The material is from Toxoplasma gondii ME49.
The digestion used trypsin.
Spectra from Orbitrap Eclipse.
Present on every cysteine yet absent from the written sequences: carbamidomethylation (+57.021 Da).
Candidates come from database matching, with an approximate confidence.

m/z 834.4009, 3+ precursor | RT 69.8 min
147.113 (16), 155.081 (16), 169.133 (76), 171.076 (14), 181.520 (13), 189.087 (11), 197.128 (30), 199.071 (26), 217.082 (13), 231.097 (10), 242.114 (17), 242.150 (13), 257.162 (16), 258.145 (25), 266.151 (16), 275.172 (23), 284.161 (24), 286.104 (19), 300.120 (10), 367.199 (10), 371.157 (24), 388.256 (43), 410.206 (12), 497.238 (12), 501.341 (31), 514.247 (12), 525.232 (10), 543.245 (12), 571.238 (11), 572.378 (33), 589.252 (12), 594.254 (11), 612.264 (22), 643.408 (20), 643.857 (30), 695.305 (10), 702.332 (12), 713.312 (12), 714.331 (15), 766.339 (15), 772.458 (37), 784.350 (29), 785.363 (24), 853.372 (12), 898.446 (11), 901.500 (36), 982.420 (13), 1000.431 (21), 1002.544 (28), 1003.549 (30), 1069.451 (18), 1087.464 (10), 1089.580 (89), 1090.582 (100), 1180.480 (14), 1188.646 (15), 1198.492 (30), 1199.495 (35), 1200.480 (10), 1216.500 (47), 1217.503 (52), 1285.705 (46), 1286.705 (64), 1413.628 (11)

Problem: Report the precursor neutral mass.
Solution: It comes to 2500.181 Da, via (m/z − 1.00728) × 3.

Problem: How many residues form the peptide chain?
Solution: Number of residues: 25.

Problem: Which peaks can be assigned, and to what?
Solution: 147.11 is y1 | 155.08 is b2 | 169.13 is internal-PV-CO | 171.08 is internal-ST-H2O | 189.09 is internal-ST | 197.13 is internal-PV | 199.07 is internal-DT-H2O | 217.08 is internal-DT | 231.10 is internal-TE | 242.11 is b3 | 242.15 is internal-LQ | 257.16 is y2-H2O | 258.15 is y2-NH3 | 266.15 is internal-PVS-H2O | 275.17 is y2 | 284.16 is internal-PVS | 371.16 is internal-PASD | 388.26 is y3 | 410.21 is b5 | 497.24 is b6 | 501.34 is y4 | 543.25 is internal-PASDTA | 572.38 is y5 | 594.25 is b7-H2O | 612.26 is b7 | 695.31 is b8-H2O | 713.31 is b8 | 766.34 is b9-H2O | 772.46 is y7 | 784.35 is b9 | 853.37 is b10-H2O | 901.50 is y8 | 982.42 is b11-H2O | 1000.43 is b11 | 1002.54 is y9 | 1003.55 is y9 isotope | 1069.45 is b12-H2O | 1087.46 is b12 | 1089.58 is y10 | 1090.58 is y10 isotope | 1188.65 is y11 | 1198.49 is b13-H2O | 1199.50 is b13-H2O isotope | 1216.50 is b13 | 1217.50 is b13 isotope | 1285.71 is y12 | 1286.71 is y12 isotope

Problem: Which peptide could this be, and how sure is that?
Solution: GPSPASDTASESEPVSTEEAALLQK (prob. 98%)

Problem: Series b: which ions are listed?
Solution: b2, b3, b5, b6, b7, b8, b9, b11, b12 and b13.

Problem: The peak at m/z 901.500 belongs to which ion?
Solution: Assignment for m/z 901.500: y8, i.e. the last 8 residues (EEAALLQK), charge 1+.

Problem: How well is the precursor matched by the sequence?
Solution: The calculated m/z equals 834.4012; accordingly, the error equals -0.3 ppm.

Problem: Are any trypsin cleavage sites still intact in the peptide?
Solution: None present.